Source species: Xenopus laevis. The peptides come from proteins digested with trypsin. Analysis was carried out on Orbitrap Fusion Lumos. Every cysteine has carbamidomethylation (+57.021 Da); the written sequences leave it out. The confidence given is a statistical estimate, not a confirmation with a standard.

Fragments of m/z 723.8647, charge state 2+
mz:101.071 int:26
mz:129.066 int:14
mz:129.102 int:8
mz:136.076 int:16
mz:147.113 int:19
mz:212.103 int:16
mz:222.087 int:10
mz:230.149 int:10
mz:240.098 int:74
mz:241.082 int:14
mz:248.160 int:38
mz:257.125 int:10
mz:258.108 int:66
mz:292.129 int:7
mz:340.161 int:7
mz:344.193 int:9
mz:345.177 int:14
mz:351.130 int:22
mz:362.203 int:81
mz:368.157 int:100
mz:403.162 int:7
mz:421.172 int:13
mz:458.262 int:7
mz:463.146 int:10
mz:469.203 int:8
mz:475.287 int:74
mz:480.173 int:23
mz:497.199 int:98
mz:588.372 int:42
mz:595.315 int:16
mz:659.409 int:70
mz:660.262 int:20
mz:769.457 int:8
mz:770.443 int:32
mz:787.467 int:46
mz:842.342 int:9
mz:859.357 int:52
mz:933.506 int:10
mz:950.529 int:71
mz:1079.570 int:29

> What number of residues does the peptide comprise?
The peptide has 12 residues.

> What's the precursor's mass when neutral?
1445.715 Da, obtained as 2 × (m/z − 1.00728).

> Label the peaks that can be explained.
147.113,y1
248.160,y2
362.203,y3
475.287,y4
588.372,y5
659.409,y6
787.467,y7
950.529,y8
1079.570,y9
240.098,b2
368.157,b3
497.199,b4
660.262,b5
859.357,b7
129.102,y1-H2O
230.149,y2-H2O
344.193,y3-H2O
345.177,y3-NH3
458.262,y4-NH3
769.457,y7-H2O
770.443,y7-NH3
933.506,y8-NH3
595.315,y10-H2O 2+
222.087,b2-H2O
351.130,b3-NH3
480.173,b4-NH3
212.103,a2
340.161,a3
469.203,a4
257.125,internal-QQ
258.108,internal-QE
292.129,internal-YQ
403.162,internal-QEY-H2O
421.172,internal-QEY
101.071,Q immonium
136.076,Y immonium

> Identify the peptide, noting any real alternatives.
1. [Gln->pyro-Glu]-QQQEYQALLNTK (prob. 0.99)

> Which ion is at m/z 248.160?
That peak, m/z 248.160, is y2: the last 2 residues (TK), charge 1+.